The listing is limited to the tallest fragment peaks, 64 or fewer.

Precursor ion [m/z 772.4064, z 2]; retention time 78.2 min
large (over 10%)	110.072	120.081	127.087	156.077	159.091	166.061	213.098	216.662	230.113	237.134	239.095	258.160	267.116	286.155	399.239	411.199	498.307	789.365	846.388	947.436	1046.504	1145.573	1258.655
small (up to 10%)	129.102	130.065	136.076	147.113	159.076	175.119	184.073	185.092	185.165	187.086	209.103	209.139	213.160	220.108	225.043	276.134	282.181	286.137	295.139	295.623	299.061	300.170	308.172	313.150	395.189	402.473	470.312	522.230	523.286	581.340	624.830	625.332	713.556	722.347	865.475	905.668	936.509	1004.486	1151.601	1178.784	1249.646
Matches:
1. VWIVVTGPC(cam)TNAAR: 99%
Modifications: carbamidomethylation on C9
Elemental formula: C68H110N20O19S
Monoisotopic mass: 1542.7977 Da
Share of listed intensity explained: 57%
Bond coverage: 7 of 13
Protein's organism: Phaffia rhodozyma
Precursor neutral mass: 1542.798 Da
Annotated peaks:
  159.076 internal-TG
  159.091 imm W
  175.119 y1
  185.165 internal-IV-CO
  213.160 internal-IV
  258.160 a2
  286.155 b2
  300.170 internal-WI
  395.189 y7++
  399.239 b3
  470.312 a4
  498.307 b4
  789.365 y7
  846.388 y8
  947.436 y9
  1046.504 y10
  1145.573 y11
  1258.655 y12

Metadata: The sample analysed here came from Phaffia rhodozyma. Experimental condition: strain: CBS 6938; genotype: wild type; material: cells; time: 12 h culture; extract: K-ε-GG ubiquitin remnant peptide enrichment. Enzyme: trypsin. Instrument used: Q Exactive HF-X. Fragmentation used: HCD.